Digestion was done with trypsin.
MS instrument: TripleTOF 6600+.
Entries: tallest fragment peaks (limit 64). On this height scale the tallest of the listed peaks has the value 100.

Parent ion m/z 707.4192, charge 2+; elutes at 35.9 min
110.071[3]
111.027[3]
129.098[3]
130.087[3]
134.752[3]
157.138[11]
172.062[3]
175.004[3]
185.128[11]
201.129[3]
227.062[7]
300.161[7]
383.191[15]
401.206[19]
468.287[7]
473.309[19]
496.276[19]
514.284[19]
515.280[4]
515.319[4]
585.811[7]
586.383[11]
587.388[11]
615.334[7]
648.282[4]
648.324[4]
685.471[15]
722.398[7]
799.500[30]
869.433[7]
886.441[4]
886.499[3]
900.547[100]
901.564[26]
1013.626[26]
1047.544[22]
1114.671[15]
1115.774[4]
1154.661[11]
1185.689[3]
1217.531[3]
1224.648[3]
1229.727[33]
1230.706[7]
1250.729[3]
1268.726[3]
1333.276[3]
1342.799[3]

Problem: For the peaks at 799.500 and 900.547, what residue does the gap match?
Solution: The residue mass of threonine (T) is 101.048, which matches the gap of 101.047.

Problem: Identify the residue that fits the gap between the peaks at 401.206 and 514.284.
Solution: The gap amounts to 113.078; the matching residue is leucine or isoleucine (L/I) at residue mass 113.084.

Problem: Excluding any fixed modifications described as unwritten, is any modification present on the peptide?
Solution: No, there is none to report.

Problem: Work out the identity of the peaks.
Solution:
  473.309 y4
  586.383 y5 +L
  685.471 y6 +V
  799.500 y7 +N
  900.547 y8 +T
  1013.626 y9 +L
  1114.671 y10 +T
  1229.727 y11 +D
  1342.799 y12 +L
  185.128 b2 +AL
  300.161 b3 +D
  401.206 b4 +T
  514.284 b5 +L
  615.334 b6 +T
  1154.661 b11
  130.087 y1-NH3
  383.191 b4-H2O
  496.276 b5-H2O

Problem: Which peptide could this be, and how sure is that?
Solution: ALDTLTNVLNVLK
Confidence: 99%
Close rivals: none

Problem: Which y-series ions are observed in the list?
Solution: y4, y5, y6, y7, y8, y9, y10, y11 and y12.

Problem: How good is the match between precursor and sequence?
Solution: Error in ppm: 0.0 (calculated m/z 707.4192).

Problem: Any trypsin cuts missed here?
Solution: Missed cleavages: none.

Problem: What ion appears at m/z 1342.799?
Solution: m/z 1342.799 is labelled y12, which refers to the last 12 residues (LDTLTNVLNVLK), charge 1+.